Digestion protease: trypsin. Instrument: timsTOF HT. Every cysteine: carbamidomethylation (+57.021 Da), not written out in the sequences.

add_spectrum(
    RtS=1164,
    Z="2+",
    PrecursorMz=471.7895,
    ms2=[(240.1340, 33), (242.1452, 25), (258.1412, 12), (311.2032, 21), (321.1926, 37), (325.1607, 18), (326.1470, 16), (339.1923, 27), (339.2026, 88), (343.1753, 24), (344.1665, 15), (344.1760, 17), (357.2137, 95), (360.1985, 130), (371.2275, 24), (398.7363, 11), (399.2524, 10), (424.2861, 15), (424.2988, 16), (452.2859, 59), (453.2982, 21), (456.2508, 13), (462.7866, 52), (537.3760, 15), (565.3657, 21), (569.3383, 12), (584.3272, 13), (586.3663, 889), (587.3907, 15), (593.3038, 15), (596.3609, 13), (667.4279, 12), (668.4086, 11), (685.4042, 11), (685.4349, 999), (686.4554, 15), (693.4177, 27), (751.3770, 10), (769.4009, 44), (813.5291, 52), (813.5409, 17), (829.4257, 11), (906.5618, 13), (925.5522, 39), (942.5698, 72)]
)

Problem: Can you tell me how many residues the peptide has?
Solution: A total of 8 residues.

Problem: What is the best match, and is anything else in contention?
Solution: EKVIIQGR
P(correct): 99%

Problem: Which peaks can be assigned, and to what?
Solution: 685.4349 y6; 586.3663 y5; 360.1985 y3; 357.2137 b3; 339.2026 b3-H2O; 942.5698 precursor; 452.2859 b4-H2O; 462.7866 precursor-H2O 2+; 813.5291 y7; 240.1340 b2-H2O; 343.1753 y3-NH3; 565.3657 b5-H2O; 258.1412 b2; 569.3383 y5-NH3; 668.4086 y6-NH3

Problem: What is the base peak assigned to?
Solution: What appears at m/z 685.4349 is y6, namely the last 6 residues (VIIQGR), charge 1+.

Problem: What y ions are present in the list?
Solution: y3, y5, y6 and y7.

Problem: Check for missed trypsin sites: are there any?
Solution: Cleavage was missed after K2, for a total of 1.

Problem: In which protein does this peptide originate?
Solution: T9SS C-terminal target domain-containing protein (D1631_04930, A0A3M7TCW8), residues 639 to 646; number of other genes with the same peptide: 4.